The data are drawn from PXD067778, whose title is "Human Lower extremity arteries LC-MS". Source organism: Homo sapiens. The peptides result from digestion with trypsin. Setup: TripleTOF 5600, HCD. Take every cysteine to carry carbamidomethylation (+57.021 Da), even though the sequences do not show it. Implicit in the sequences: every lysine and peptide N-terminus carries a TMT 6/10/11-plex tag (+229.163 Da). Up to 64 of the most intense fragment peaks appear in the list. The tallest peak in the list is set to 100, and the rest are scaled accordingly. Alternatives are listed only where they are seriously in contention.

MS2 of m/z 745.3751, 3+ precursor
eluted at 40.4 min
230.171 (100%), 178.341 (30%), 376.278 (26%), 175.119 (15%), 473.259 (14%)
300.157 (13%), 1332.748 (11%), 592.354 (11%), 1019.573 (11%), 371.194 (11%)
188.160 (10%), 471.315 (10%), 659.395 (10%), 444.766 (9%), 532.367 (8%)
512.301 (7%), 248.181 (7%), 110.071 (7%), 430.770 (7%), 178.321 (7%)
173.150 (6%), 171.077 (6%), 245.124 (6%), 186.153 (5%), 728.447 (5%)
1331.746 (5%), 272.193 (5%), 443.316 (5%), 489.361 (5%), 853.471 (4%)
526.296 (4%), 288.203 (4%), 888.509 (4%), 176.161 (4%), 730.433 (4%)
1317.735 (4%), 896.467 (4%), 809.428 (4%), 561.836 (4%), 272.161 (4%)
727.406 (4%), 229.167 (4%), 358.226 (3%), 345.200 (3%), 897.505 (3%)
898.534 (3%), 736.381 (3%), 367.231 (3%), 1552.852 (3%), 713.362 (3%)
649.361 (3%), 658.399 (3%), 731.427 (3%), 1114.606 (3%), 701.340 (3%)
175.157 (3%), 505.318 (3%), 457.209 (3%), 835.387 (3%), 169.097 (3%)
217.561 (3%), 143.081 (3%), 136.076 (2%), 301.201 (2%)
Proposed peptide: DKGEYVCDCGTDK
Match confidence: 0.90
PTMs: only the fixed ones; Molecular formula: C85[13C]12H155N20[15N]3O32S2; Theoretical neutral mass: 2233.0964 Da; Mass error: +3.2 ppm; Intensity explained: 33%; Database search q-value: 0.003; Species: Homo sapiens; Residues whose order the peaks leave open: K2-E4, V6-D8, C9-G10, T11-D12
Peak labels:
136.076,Imm-Y
230.171,whole tag
345.200,b1
376.278,y1
444.766,b4(2+)
526.296,b5(2+)
592.354,y3
713.362,b8(2+)